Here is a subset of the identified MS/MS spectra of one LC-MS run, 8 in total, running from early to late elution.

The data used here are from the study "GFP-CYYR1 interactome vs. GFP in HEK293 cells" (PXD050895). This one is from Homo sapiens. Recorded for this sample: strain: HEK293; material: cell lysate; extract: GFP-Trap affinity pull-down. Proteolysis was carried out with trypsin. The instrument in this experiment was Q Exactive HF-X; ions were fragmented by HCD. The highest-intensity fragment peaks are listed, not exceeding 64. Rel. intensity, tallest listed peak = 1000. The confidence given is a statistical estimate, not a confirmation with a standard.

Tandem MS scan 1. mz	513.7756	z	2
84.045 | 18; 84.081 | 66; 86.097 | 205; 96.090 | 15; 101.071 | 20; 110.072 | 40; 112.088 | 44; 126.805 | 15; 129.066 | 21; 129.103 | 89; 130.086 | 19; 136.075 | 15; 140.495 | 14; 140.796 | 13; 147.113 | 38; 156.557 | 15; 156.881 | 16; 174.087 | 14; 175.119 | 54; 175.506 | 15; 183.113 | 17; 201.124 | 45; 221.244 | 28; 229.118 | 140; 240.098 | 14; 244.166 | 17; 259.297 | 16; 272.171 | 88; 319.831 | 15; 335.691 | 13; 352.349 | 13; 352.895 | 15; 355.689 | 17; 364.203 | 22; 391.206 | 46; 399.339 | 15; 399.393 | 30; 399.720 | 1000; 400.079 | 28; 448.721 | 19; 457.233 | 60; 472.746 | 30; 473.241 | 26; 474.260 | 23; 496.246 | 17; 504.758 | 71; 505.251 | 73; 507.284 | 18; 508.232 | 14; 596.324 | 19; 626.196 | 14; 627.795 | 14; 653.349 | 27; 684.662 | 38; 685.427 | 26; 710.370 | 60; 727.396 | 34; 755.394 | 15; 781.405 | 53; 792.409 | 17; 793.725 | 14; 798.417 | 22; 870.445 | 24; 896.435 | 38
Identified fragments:
m/z 175.119: y1 +R
m/z 272.171: y2 +P
m/z 335.691: y6++
m/z 727.396: y7 +G
m/z 364.203: y7++
m/z 399.720: y8++ +A
m/z 457.233: y9++ +D
m/z 229.118: b2 +LD
m/z 596.324: y5-NH3
m/z 653.349: y6-NH3
m/z 710.370: y7-NH3
m/z 355.689: y7-NH3++
m/z 781.405: y8-NH3
m/z 391.206: y8-NH3++
m/z 896.435: y9-NH3
m/z 448.721: y9-NH3++
m/z 201.124: a2
m/z 129.066: internal AG
m/z 84.045: immonium Q-NH3
m/z 86.097: immonium L/I
m/z 101.071: immonium Q
m/z 112.088: immonium R-NH3
Peptide call: LDAGGGQRPR
Est. probability: 99%
Other possibilities: none in contention
Modifications: none | Share of listed intensity explained: 66% | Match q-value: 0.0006 | Neutral mass: 1025.537 Da

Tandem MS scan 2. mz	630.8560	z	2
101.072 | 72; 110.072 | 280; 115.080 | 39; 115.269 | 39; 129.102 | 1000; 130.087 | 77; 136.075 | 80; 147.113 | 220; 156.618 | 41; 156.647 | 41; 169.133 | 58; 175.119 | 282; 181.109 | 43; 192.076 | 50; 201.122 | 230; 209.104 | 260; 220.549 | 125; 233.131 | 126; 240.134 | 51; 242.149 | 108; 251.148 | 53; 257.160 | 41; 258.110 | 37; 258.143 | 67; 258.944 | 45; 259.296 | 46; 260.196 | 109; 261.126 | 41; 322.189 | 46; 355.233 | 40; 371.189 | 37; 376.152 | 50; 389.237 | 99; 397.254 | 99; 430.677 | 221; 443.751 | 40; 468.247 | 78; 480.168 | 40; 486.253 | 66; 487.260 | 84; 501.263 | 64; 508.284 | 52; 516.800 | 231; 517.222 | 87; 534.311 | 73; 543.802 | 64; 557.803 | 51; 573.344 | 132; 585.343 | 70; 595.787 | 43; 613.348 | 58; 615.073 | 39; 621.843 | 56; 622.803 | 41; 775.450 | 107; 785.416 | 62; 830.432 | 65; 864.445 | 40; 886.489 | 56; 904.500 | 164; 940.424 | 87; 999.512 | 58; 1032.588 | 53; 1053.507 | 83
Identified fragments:
m/z 147.113: y1 +K
m/z 260.196: y2 +L
m/z 397.254: y3 +H
m/z 534.311: y4 +H
m/z 775.450: y6 +IQ
m/z 904.500: y7 +E
m/z 1032.588: y8 +K
m/z 516.800: y8++
m/z 573.344: y9++ +L
m/z 486.253: b4
m/z 864.445: b7 +IQH
m/z 501.263: b8++ +H
m/z 557.803: b9++ +L
m/z 129.102: y1-H2O
m/z 130.087: y1-NH3
m/z 886.489: y7-H2O
m/z 443.751: y7-H2O++
m/z 508.284: y8-NH3++
m/z 468.247: b4-H2O
m/z 201.122: a2
m/z 621.843: prec-H2O++
m/z 371.189: internal EIQ
m/z 101.072: immonium Q
m/z 110.072: immonium H
Peptide call: DLKEIQHHLK
Est. probability: 99%
Other possibilities: none in contention
Modifications: none | Share of listed intensity explained: 53% | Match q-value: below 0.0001 | Neutral mass: 1259.697 Da

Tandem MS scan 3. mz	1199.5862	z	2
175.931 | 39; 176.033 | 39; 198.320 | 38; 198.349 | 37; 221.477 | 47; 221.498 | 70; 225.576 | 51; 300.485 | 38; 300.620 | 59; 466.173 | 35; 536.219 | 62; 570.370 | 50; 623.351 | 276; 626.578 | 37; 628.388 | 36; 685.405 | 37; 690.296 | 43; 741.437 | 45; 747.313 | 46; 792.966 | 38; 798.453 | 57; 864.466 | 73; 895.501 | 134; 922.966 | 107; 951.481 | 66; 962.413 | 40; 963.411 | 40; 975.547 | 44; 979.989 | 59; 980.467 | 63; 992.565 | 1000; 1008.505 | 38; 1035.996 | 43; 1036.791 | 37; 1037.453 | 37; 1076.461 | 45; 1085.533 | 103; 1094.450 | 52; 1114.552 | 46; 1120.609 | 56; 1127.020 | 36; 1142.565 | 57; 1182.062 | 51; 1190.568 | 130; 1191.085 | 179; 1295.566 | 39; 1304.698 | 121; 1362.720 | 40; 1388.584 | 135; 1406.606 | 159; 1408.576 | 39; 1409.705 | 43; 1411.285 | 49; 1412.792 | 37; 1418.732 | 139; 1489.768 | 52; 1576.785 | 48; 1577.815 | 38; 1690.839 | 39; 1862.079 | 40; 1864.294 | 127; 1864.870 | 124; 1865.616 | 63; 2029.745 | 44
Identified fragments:
m/z 570.370: y5
m/z 741.437: y8 +GGG
m/z 798.453: y9 +G
m/z 895.501: y10 +P
m/z 992.565: y11 +P
m/z 1120.609: y12 +Q
m/z 1304.698: y14 +PS
m/z 1418.732: y16 +GG
m/z 1489.768: y17 +A
m/z 1576.785: y18 +S
m/z 1690.839: y20 +GG
m/z 922.966: y22++ +PG
m/z 951.481: y23++ +G
m/z 979.989: y24++ +G
m/z 1008.505: y25++ +G
m/z 1085.533: y27++ +PG
m/z 1142.565: y29++ +GG
m/z 1037.453: b16
m/z 1094.450: b17 +G
m/z 1406.606: b20 +PSQ
m/z 975.547: y11-NH3
m/z 536.219: b9-H2O
m/z 690.296: b11-H2O
m/z 747.313: b12-H2O
m/z 962.413: b15-H2O
m/z 1076.461: b17-H2O
m/z 1388.584: b20-H2O
m/z 1190.568: prec-H2O++
m/z 1191.085: prec-NH3++
m/z 963.411: b15-H2O isotope
Peptide call: GGGGPGGGGPGGGSAGGPSQPPGGGGPGIRK
Est. probability: 99%
Other possibilities: none in contention
Modifications: none | Share of listed intensity explained: 63% | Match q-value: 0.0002 | Neutral mass: 2397.158 Da

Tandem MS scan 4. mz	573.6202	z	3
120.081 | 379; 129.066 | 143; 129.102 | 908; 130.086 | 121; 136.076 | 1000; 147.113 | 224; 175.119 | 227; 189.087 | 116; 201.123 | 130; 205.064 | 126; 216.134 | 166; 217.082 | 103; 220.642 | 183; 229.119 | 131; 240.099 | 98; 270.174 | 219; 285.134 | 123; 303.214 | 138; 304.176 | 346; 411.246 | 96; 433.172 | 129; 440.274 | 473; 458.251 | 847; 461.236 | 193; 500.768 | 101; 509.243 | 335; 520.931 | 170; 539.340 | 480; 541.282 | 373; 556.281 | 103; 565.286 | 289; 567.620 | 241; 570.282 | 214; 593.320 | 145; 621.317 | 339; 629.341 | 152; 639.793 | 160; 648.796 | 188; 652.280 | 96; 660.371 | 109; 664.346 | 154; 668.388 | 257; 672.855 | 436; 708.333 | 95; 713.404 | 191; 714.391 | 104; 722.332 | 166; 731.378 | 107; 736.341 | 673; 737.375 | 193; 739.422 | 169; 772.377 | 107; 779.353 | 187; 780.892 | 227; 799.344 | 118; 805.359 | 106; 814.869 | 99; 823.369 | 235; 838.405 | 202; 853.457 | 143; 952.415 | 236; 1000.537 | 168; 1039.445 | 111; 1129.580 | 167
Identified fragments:
m/z 147.113: y1 +K
m/z 461.236: y4 +GQE
m/z 660.371: y6 +AK
m/z 731.378: y12++
m/z 129.102: y1-H2O
m/z 130.086: y1-NH3
m/z 772.377: y7-NH3
m/z 240.099: b2-H2O
m/z 652.280: b5-H2O
m/z 799.344: b6-H2O
m/z 567.620: prec-H2O+++
m/z 120.081: immonium F
Peptide call: EQFHQFLEAKGQEK
Est. probability: 90%
Other possibilities: none in contention
Modifications: none | Share of listed intensity explained: 18% | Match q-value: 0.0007 | Neutral mass: 1717.839 Da

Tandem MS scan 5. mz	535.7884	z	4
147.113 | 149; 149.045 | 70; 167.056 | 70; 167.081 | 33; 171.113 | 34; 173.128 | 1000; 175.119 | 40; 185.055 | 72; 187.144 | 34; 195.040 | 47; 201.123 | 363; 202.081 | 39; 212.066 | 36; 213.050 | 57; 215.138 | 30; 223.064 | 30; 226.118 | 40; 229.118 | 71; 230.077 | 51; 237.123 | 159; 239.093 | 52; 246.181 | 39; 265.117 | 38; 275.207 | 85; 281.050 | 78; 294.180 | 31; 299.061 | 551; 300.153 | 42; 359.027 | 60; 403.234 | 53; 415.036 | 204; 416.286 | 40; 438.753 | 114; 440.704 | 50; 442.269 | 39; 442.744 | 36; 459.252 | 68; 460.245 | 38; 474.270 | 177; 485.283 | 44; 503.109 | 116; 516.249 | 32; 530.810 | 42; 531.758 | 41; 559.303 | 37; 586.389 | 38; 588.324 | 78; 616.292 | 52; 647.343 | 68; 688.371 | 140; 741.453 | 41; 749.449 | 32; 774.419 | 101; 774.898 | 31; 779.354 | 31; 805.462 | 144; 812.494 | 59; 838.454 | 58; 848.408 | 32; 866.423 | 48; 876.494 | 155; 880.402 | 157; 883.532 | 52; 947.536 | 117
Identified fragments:
m/z 147.113: y1 +K
m/z 275.207: y2 +K
m/z 805.462: y7
m/z 403.234: y7++
m/z 876.494: y8 +A
m/z 438.753: y8++
m/z 947.536: y9 +A
m/z 474.270: y9++
m/z 530.810: y10++ +I
m/z 588.324: y11++ +D
m/z 774.419: y15++
m/z 838.454: y16++ +K
m/z 559.303: y16+++
m/z 647.343: y18+++ +TY
m/z 201.123: b2 +SL
m/z 866.423: b8
m/z 812.494: y8-CH4SO
m/z 883.532: y9-CH4SO
m/z 442.269: y9-CH4SO++
m/z 848.408: b8-H2O
m/z 531.758: b10-H2O++
m/z 173.128: a2
m/z 187.144: internal LT-CO
m/z 215.138: internal LT
m/z 229.118: internal DI
m/z 237.123: internal TY-CO
m/z 265.117: internal TY
m/z 300.153: internal DIA
Peptide call: SLTYKESGVDIAAGNM(ox)LVKK
Est. probability: 99%
Other possibilities: none in contention
Modifications: oxidation on M16 | Share of listed intensity explained: 57% | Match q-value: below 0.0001 | Neutral mass: 2139.124 Da

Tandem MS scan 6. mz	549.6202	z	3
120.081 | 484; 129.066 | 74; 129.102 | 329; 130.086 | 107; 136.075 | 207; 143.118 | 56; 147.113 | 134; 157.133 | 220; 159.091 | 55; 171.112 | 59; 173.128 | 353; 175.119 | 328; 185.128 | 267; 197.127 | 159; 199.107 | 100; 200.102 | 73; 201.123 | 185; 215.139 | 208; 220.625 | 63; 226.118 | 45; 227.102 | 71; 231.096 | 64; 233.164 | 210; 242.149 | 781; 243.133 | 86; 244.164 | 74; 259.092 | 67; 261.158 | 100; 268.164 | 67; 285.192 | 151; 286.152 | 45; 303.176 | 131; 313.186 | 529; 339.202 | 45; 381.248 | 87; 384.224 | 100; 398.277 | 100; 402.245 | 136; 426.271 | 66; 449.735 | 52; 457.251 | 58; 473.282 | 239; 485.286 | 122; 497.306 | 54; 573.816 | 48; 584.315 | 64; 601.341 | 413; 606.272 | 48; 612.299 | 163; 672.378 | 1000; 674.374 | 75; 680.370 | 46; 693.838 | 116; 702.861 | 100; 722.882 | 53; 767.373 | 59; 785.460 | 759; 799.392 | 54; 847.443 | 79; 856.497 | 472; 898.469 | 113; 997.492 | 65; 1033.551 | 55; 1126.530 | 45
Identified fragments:
m/z 147.113: y1 +K
m/z 606.272: y5
m/z 847.443: y7 +LK
m/z 1033.551: y9 +SV
m/z 573.816: y10++ +L
m/z 702.861: y12++ +EE
m/z 767.373: y13++ +E
m/z 243.133: b2 +LE
m/z 129.102: y1-H2O
m/z 130.086: y1-NH3
m/z 215.139: a2
Peptide call: LEEELSVLKDQTDK
Est. probability: 90%
Other possibilities: none in contention
Modifications: none | Share of listed intensity explained: 12% | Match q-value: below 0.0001 | Neutral mass: 1645.839 Da

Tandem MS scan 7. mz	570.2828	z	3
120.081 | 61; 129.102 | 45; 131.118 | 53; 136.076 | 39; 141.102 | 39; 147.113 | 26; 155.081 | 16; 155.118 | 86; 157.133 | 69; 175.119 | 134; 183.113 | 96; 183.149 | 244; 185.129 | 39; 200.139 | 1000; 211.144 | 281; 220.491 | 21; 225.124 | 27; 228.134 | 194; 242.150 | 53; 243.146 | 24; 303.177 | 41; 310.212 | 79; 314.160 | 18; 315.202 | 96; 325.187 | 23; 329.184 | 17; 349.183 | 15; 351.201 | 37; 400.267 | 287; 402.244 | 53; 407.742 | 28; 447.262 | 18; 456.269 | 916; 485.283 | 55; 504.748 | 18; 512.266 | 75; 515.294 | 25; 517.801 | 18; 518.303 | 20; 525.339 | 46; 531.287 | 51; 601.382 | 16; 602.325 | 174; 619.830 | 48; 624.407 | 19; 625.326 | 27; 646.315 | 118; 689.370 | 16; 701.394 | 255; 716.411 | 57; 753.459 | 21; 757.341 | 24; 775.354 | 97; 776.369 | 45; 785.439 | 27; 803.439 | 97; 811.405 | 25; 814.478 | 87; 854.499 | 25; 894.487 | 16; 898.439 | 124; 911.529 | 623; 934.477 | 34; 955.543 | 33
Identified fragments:
m/z 175.119: y1 +R
m/z 303.177: y2 +Q
m/z 402.244: y3 +V
m/z 531.287: y4 +E
m/z 646.315: y5 +D
m/z 775.354: y6 +E
m/z 601.382: b5
m/z 716.411: b6 +D
m/z 803.439: b7 +S
m/z 934.477: b8 +M
m/z 757.341: y6-H2O
m/z 485.283: b4-NH3
m/z 243.146: b4-NH3++
m/z 785.439: b7-H2O
m/z 120.081: immonium F
Peptide call: VFRVVDSMEDEVQR
Est. probability: 90%
Other possibilities: none in contention
Modifications: none | Share of listed intensity explained: 14% | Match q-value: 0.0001 | Neutral mass: 1707.827 Da
Looks chimeric with: LQSWLYSSR [z=2] - b2 242.150, b3 329.184, y3 349.183, y5 625.326, y6 811.405, y7 898.439

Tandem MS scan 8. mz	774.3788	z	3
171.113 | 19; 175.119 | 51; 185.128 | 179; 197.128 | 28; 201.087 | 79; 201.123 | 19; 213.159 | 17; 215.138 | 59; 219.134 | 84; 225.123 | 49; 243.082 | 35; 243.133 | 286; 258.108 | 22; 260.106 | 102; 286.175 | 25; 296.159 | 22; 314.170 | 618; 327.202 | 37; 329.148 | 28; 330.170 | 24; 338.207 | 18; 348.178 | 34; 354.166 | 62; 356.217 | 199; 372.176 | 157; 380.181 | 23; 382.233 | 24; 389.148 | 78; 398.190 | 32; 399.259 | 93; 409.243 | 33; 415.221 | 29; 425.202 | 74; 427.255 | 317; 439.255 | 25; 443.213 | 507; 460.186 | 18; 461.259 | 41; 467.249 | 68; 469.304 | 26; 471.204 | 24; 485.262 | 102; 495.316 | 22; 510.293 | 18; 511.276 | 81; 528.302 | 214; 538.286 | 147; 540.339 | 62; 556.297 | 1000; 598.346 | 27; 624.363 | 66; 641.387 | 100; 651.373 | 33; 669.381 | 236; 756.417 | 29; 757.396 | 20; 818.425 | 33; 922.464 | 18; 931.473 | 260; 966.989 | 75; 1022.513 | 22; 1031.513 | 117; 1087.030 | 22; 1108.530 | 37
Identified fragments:
m/z 175.119: y1 +R
m/z 818.425: y15++
m/z 931.473: y17++ +PE
m/z 966.989: y18++ +A
m/z 1031.513: y19++ +E
m/z 260.106: b2 +MQ
m/z 389.148: b3 +E
m/z 460.186: b4 +A
m/z 756.417: y6-H2O
m/z 757.396: y6-NH3
m/z 922.464: y17-H2O++
m/z 1022.513: y19-H2O++
m/z 1087.030: y20-NH3++
m/z 243.082: b2-NH3
Peptide call: MQEAPESATVIFAGDTNLRDR
Est. probability: 90%
Other possibilities: none in contention
Modifications: none | Share of listed intensity explained: 14% | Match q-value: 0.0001 | Neutral mass: 2320.115 Da